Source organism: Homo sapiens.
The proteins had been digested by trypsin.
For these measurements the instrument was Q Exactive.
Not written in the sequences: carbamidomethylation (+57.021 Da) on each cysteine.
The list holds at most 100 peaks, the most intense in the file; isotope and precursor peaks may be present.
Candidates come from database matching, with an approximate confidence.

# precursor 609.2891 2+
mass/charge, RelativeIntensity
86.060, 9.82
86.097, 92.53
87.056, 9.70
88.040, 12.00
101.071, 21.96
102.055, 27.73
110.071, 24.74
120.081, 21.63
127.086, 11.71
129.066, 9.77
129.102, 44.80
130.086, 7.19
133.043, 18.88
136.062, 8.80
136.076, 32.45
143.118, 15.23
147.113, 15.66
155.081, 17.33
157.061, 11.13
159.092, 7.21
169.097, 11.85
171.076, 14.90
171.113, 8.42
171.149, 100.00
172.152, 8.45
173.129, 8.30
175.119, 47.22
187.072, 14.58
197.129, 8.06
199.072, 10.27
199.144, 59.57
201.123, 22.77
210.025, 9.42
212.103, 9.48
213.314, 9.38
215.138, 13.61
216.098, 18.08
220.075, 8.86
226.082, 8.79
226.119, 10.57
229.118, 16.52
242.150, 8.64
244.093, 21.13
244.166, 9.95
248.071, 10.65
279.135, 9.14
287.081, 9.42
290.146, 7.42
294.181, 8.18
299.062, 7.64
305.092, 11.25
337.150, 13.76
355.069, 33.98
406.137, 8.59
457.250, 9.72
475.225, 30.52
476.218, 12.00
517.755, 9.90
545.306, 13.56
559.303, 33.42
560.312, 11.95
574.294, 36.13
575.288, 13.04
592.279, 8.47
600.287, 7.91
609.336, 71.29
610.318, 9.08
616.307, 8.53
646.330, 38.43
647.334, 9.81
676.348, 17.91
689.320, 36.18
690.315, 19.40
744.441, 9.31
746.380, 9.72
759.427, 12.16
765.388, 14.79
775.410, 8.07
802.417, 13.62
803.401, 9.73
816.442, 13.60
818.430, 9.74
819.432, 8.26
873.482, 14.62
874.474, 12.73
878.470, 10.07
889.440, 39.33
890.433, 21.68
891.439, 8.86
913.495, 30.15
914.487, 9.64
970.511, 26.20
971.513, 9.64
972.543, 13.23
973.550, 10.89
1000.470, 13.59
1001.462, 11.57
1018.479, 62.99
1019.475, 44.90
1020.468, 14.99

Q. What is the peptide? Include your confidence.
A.
1. CSGPGLSPGMVR | very strong

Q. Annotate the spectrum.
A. 86.097 = imm. L/I | 133.043 = a(1) | 175.119 = y(1) | 212.103 = GPG internal | 220.075 = a(2) | 248.071 = b(2) | 287.081 = b(3)-H2O | 305.092 = b(3) | 457.250 = y(9)++ | 559.303 = y(5) | 560.312 = y(5) M+1 | 600.287 = parent-H2O++ | 646.330 = y(6) | 647.334 = y(6) M+1 | 759.427 = y(7) | 816.442 = y(8) | 913.495 = y(9) | 970.511 = y(10) | 971.513 = y(10) M+1

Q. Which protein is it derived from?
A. Filamin-A (FLNA, P21333), residues 1453 to 1464.

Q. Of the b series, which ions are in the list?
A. b2 and b3.